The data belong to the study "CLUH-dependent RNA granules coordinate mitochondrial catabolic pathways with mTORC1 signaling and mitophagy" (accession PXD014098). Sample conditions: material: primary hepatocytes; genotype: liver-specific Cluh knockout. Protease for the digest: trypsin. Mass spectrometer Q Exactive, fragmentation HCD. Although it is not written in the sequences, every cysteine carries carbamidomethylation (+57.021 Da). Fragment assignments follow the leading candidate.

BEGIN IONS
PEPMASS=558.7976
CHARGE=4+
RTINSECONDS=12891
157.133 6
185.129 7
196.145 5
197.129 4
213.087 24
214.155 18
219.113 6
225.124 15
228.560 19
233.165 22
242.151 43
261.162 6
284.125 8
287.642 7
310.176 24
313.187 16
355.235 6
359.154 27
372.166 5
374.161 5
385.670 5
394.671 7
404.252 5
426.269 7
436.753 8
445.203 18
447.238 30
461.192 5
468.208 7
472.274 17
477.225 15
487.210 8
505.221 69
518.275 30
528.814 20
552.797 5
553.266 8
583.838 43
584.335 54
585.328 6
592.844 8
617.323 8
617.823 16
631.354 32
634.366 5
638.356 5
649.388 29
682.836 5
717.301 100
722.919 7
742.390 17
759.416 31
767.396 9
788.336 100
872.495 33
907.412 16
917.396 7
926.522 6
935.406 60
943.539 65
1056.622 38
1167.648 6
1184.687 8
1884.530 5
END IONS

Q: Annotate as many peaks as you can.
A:
mz,ion
310.18,y2
447.24,y3
518.28,y4
631.35,y5
759.42,y6
872.50,y7
436.75,y7²⁺
943.54,y8
472.27,y8²⁺
1056.62,y9
528.81,y9²⁺
1184.69,y10
592.84,y10²⁺
649.39,y11²⁺
722.92,y12²⁺
505.22,b4
717.30,b6
359.15,b6²⁺
788.34,b7
394.67,b7²⁺
935.41,b8
468.21,b8²⁺
742.39,y6-NH3
926.52,y8-NH3
1167.65,y10-NH3
584.34,y10-NH3²⁺
487.21,b4-H2O
385.67,b7-H2O²⁺
917.40,b8-H2O
477.23,a4
907.41,a8
157.13,int. LA-CO
185.13,int. LA
213.09,int. PD
214.16,int. IQ-CO
219.11,int. AF
233.17,int. FI-CO
242.15,int. IQ
261.16,int. FI
284.13,int. PDA
313.19,int. QLA
355.24,int. IQL
372.17,int. AHY
426.27,int. IQLA

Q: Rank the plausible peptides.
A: CRTSPDAFIQLALQLAHYK
Estimated probability: 99%
Lower-ranked matches: none in contention

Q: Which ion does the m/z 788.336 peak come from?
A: For m/z 788.336, the assignment is b7: the first 7 residues (CRTSPDA), charge 1+.

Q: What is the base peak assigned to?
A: The ion at m/z 717.301 is b6, corresponding to the first 6 residues (CRTSPD), charge 1+.